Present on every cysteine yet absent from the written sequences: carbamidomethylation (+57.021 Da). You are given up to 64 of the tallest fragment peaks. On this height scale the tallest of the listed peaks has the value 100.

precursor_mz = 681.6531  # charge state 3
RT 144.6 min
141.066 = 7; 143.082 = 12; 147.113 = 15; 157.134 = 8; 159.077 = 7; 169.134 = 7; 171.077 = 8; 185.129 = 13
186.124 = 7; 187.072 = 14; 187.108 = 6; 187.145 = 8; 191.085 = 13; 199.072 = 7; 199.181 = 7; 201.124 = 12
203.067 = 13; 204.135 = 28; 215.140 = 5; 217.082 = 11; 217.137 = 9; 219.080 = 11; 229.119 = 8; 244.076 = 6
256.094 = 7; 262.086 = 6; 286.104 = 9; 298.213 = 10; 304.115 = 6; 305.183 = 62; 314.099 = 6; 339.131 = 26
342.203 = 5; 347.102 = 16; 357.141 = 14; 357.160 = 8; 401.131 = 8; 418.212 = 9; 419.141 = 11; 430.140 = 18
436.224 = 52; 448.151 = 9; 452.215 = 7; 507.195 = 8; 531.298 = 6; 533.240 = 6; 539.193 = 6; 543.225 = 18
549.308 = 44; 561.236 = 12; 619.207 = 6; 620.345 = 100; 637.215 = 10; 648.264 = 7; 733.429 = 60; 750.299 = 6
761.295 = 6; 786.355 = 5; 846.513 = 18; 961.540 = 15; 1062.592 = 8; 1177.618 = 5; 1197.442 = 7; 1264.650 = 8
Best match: ADCTISMSDTDLLALMTGK
Est. probability: 99%
Modified residues: only the fixed ones; Chemical formula: C83H143N21O32S3; Precursor error: +0.2 ppm; Intensity explained: 81%; From protein: Sterol carrier protein 2b (scp2b, A0A8C4E3E0); Protein's organism: Dicentrarchus labrax
Peak assignments:
y1 147.113
y2 204.135
y3 305.183
y4 436.224
y5 549.308
y6 620.345
y7 733.429
y8 846.513
y9 961.540
y10 1062.592
y11 1177.618
y12 1264.650
b2 187.072
b3 347.102
b4 448.151
b5 561.236
b6 648.264
b11 1197.442
y2-H2O 186.124
y2-NH3 187.108
y4-H2O 418.212
y5-H2O 531.298
b4-H2O 430.140
b5-H2O 543.225
b7-H2O 761.295
a2 159.077
a5 533.240
int(LA-CO) 157.134
int(LA) 185.129
int(TI-CO) 187.145
int(SM-CO) 191.085
int(DT-H2O) 199.072
int(IS) 201.124
int(SD) 203.067
int(TI) 215.140
int(DT) 217.082
int(SM) 219.080
int(DL) 229.119
int(CT-H2O) 244.076
int(CT) 262.086
int(SDT-H2O) 286.104
int(LLA) 298.213
int(SDT) 304.115
int(DLL) 342.203
int(SDTD) 419.141

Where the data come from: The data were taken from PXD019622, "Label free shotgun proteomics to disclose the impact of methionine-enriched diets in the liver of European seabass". Biological source: Dicentrarchus labrax. Sample details: material: liver; time: 85 days of feeding. The protease here was trypsin. The instrument was Q Exactive.